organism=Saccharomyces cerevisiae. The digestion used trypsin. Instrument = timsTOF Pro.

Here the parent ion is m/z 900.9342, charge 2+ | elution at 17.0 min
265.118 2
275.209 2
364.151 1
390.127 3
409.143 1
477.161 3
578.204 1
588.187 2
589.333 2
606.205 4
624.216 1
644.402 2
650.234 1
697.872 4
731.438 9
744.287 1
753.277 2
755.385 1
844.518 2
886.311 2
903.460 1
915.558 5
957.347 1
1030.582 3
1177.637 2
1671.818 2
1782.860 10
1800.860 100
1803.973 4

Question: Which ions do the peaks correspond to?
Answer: precursor+ at 1800.860, y6+ at 731.438, y8+ at 915.558, b5-H2O+ at 606.205, b3-H2O+ at 390.127, y9+ at 1030.582, b4-H2O+ at 477.161, b7+ at 886.311, y5+ at 644.402, b6-H2O+ at 753.277, y14+ at 1671.818, y7+ at 844.518, y10+ at 1177.637, y10++ at 589.333, a2+ at 265.118, y2+ at 275.209, SEF internal at 364.151, b8+ at 957.347, b5+ at 624.216

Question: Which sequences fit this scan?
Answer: EYDSEFDAISQQLKK
Chance of being right: 99%

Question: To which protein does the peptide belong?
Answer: Uncharacterized glycosyl hydrolase YBR056W (YBR056W, P38081), residues 74 to 88.

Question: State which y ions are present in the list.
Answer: y2, y5, y6, y7, y8, y9, y10 and y14.

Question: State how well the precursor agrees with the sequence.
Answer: A theoretical m/z of 900.9362 puts the error at -2.2 ppm.